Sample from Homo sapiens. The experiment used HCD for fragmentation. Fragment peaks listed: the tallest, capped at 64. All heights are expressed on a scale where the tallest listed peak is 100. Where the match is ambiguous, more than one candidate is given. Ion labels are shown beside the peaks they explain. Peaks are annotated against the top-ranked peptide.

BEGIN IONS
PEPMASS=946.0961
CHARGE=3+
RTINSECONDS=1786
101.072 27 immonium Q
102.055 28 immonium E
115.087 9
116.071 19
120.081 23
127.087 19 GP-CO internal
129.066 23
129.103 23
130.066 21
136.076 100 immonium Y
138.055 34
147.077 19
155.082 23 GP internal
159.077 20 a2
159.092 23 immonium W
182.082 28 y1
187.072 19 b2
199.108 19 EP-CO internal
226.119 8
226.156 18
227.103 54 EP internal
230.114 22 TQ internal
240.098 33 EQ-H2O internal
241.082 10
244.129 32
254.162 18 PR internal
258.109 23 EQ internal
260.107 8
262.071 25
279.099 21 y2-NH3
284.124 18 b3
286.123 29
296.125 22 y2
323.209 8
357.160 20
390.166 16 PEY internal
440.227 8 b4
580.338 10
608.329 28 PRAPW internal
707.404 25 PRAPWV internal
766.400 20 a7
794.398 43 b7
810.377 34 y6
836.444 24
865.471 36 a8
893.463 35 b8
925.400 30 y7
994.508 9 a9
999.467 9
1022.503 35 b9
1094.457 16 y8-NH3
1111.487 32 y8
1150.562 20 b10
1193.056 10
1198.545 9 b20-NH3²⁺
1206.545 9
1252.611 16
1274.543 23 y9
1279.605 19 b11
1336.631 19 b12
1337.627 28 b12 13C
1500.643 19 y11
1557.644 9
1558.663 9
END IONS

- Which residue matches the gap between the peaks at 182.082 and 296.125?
  With a residue mass of 114.043, asparagine (N) matches the gap of 114.043.

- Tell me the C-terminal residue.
  Tyrosine (Y).

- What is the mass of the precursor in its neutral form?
  That works out to 2835.266 Da: (m/z − 1.00728) × 3.

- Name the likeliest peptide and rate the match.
  GEPRAPWVEQEGPEYWDRETQNY, probability 0.99

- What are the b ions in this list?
  b2, b3, b4, b7, b8, b9, b10, b11 and b12.